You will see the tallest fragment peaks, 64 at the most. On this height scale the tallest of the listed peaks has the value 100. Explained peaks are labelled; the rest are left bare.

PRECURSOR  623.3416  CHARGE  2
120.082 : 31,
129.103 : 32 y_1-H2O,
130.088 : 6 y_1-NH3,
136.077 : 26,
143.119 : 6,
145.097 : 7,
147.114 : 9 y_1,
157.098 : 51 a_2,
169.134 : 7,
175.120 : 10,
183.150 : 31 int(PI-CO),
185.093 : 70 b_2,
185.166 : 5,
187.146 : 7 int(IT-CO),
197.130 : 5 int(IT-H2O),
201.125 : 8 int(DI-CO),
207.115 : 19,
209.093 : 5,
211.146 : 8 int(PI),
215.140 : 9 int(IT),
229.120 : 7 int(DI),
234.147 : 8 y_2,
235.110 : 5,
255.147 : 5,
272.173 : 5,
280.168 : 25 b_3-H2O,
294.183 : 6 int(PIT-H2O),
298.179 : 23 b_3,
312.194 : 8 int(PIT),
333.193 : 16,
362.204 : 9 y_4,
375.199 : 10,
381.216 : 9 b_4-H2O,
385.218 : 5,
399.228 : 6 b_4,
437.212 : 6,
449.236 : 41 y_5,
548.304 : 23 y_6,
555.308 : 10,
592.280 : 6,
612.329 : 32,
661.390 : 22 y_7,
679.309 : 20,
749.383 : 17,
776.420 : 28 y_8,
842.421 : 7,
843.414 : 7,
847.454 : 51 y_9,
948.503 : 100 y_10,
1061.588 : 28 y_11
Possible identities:
- SPITADIVSGASK, probability 99%
Elemental formula: C53H92N14O20; Calculated mass: 1244.6612 Da; Matched intensity: 70%; Bonds covered: 10 of 12; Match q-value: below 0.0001; Precursor neutral mass: 1244.669 Da

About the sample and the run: Material from Arabidopsis thaliana was analysed. Sample details: strain: Col-0; genotype: wild type; material: seedlings (cotyledons); treatment: lincomycin; time: 6 days after sowing; extract: soluble protein fraction. Enzymatic digestion was performed using trypsin. Run on Q Exactive.